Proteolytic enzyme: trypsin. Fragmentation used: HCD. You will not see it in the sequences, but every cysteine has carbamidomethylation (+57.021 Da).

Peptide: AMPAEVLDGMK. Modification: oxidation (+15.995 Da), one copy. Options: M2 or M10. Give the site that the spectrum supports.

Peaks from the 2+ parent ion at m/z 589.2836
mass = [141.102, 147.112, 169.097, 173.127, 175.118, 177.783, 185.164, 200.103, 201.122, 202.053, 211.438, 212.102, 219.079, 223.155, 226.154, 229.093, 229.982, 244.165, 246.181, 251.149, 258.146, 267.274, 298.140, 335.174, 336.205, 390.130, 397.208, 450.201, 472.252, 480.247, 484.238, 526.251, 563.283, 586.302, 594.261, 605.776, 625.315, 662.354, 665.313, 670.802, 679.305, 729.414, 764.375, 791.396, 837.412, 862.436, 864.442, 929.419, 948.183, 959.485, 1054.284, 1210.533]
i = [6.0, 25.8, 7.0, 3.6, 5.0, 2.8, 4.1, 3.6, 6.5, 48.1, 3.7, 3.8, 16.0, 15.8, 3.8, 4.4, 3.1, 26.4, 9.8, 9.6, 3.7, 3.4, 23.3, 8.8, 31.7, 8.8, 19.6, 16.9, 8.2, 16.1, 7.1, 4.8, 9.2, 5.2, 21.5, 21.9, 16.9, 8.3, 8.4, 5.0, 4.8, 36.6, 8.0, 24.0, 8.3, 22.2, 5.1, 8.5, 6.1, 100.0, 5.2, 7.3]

Ion evidence (y7 at 791.396, y8 at 862.436 and y9 at 959.485) fits M2, not M10. The site is M2: AM[Oxidation]PAEVLDGMK.

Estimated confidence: firm
Peak assignments:
ion	m/z
y1	147.112
y3	335.174
y4	450.201
y5	563.283
y6	662.354
y7	791.396
y8	862.436
y9	959.485
y9(2+)	480.247
b2	219.079
int. PAE	298.140
int. PAEV	397.208
int. PAEVLD	625.315